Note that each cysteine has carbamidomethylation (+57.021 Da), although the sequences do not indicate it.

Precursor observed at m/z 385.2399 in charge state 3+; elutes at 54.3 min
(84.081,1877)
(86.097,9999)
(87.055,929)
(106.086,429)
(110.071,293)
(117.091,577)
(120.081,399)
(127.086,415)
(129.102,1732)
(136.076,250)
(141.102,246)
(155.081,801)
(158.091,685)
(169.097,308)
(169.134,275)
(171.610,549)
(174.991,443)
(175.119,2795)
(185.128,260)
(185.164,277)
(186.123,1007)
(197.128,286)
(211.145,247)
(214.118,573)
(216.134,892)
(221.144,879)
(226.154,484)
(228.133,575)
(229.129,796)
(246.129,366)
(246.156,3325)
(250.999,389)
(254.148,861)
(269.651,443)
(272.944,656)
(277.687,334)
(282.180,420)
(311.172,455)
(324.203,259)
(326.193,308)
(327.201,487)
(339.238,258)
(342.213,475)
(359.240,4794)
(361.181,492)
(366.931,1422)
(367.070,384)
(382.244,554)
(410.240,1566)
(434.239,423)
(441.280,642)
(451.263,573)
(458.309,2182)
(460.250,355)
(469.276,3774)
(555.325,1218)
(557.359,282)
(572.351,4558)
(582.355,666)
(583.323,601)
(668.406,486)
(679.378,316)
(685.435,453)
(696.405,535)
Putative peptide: SKGPVINVLAR (near certain, 98%)
Mods: none
Formula: C51H92N16O14
Explained intensity: 77%
Backbone bonds with an ion: 8 of 10
Protein match: Oligoribonuclease (NanoRNAse), 3',5'-bisphosphate nucleotidase (BATR1942_12420, A0ABM5M057)
Taxon: Bacillus atrophaeus
Observed mass: 1152.698 Da
Residues whose order the peaks leave open: S1-K2, P4-V5
Peak assignments:
86.097 L/I immonium
359.240 y3
572.351 y5
469.276 b5
246.156 y2
175.119 y1
458.309 y4
84.081 K-NH3 immonium
555.325 y5-NH3
186.123 internal KG
87.055 N immonium
216.134 b2
221.144 y4-NH3++
254.148 internal GPV
155.081 internal GP
229.129 y2-NH3
158.091 y1-NH3
582.355 b6
441.280 y8++
228.133 internal IN
214.118 internal NV
451.263 b5-H2O
382.244 internal KGPV
171.610 y3-NH3++
696.405 b7
327.201 internal VIN
668.406 y6-NH3
342.213 y3-NH3
685.435 y6
127.086 internal GP-CO
679.378 b7-NH3
197.128 internal PV
169.134 internal PV-CO
185.128 internal LA

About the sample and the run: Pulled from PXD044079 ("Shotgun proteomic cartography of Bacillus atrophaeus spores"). The sample was sourced from Bacillus atrophaeus ATCC 9372. The sample: strain: ATCC 9372; material: spores; extract: SDS-PAGE single band, trypsin digest. The digesting enzyme was trypsin. Data were collected on Q Exactive HF.